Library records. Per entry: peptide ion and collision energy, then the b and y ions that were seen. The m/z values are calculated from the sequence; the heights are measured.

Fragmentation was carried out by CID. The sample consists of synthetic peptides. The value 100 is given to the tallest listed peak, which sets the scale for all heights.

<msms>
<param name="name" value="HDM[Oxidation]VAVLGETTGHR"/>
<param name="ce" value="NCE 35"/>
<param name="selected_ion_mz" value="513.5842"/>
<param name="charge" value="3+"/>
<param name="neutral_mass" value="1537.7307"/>
<peak_mz>175.119 185.103 235.627 253.093 286.151 312.178 335.155 350.672 369.199 379.183 391.697 400.129 420.208 435.725 470.247 484.729 485.259 499.197 535.253 570.234 571.295 585.777 614.287 643.830 669.302 682.817 700.337 701.343 757.359 782.387 839.408 870.443 968.451 969.511</peak_mz>
<ab>5 3 3 4 23 5 13 5 27 26 11 3 13 27 34 3 9 16 6 31 44 1 1 4 100 12 17 19 68 27 12 15 7 6</ab>
<label>"y1" "y3++" "y4++" "b2" "y5++" "y2" "b6++" "y6++" "y3" "y7++" "b7++" "b3" "b8++" "y8++" "y4" "b9++" "y9++" "b4" "b10++" "b5" "y5" "b11++" "b12++" "y12++" "b6" "b13++" "y6" "y13++" "y7" "b7" "b8" "y8" "b9" "y9"</label>
</msms>

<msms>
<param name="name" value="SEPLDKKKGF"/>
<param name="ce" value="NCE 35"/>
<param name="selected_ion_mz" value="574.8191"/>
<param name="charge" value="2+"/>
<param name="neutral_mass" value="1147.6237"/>
<peak_mz>217.082 351.203 463.769 466.782 479.298 492.280 542.246 607.393 722.420 798.436 835.504 932.556</peak_mz>
<ab>3 3 5 100 2 3 3 6 5 2 1 9</ab>
<label>"b2" "y3" "b8++" "y8++" "y4" "b9++" "b5" "y5" "y6" "b7" "y7" "y8"</label>
</msms>

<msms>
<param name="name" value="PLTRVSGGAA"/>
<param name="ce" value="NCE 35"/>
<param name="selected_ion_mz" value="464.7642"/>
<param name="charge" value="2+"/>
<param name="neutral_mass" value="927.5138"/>
<peak_mz>161.092 211.144 218.114 275.135 312.192 327.700 356.211 362.167 384.722 416.238 420.240 567.361 617.337 654.393 711.415 718.384 768.436 831.468 839.473</peak_mz>
<ab>4 22 4 5 7 8 11 8 18 5 100 12 5 18 8 67 12 9 9</ab>
<label>"y2" "b2" "y3" "y4" "b3" "b6++" "b7++" "y5" "b8++" "y9++" "b9++" "b5" "y7" "b6" "b7" "y8" "b8" "y9" "b9"</label>
</msms>

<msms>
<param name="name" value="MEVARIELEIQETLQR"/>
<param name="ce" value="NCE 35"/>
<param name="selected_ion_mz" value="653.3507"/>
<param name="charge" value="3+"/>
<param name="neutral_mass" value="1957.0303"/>
<peak_mz>259.158 261.090 303.178 350.694 360.159 387.709 415.215 416.262 431.196 444.251 471.758 508.772 517.309 536.279 565.314 587.297 592.821 646.352 656.850 700.381 721.371 771.895 774.410 799.947 828.437 829.424 849.481 887.495 892.467 914.002 942.508 1016.537 1071.550 1129.621 1184.634</peak_mz>
<ab>2 20 30 3 6 10 3 58 8 37 1 11 51 69 10 17 99 74 2 5 44 89 83 26 7 30 100 32 43 32 32 14 65 7 17</ab>
<label>"y4++" "b2" "y2" "b6++" "b3" "y6++" "b7++" "y3" "b4" "y7++" "b8++" "y8++" "y4" "b9++" "y9++" "b5" "b10++" "y5" "b11++" "b6" "b12++" "b13++" "y6" "y13++" "b14++" "b7" "y14++" "y7" "b15++" "y15++" "b8" "y8" "b9" "y9" "b10"</label>
</msms>